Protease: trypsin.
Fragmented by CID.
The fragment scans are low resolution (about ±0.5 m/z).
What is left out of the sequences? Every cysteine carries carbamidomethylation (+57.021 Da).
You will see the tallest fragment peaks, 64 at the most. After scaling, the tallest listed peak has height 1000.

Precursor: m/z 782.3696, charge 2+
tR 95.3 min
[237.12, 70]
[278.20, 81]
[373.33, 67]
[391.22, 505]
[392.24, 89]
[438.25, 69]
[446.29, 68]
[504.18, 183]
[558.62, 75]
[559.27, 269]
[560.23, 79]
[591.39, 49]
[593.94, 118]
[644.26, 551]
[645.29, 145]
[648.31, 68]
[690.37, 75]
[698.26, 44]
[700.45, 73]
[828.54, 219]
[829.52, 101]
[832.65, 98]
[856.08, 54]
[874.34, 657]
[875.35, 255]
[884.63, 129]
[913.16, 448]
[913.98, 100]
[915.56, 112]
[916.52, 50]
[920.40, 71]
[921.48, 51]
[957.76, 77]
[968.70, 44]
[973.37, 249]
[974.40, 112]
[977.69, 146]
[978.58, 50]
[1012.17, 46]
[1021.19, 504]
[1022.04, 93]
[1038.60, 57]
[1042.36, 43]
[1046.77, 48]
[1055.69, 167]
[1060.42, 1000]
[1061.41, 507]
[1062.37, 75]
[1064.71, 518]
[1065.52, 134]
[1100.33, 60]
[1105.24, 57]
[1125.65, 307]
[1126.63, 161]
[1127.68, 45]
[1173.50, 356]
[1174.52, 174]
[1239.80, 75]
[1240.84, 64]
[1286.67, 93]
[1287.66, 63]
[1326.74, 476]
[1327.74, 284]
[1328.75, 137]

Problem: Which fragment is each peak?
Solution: 1060.42 = y9, 874.34 = y7, 644.26 = y5, 1061.41 = y9 isotope, 391.22 = b3, 1173.50 = y10, 875.35 = y7 isotope, 973.37 = y8, 504.18 = b4, 1174.52 = y10 isotope, 645.29 = y5 isotope, 974.40 = y8 isotope, 1286.67 = y11, 392.24 = b3 isotope, 278.20 = b2, 690.37 = b6, 920.40 = b8, 1287.66 = y11 isotope, 921.48 = b8 isotope, 591.39 = b5, 1042.36 = y9-H2O

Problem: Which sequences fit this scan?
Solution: NYLISVDDPNEER [99%]

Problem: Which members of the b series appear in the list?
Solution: b2, b3, b4, b5, b6 and b8.

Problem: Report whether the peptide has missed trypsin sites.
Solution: Zero missed sites.

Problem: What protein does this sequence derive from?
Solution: Phospholipase D family protein (Bd1516, Q6MMV7, Bdellovibrio bacteriovorus), residues 186 to 198.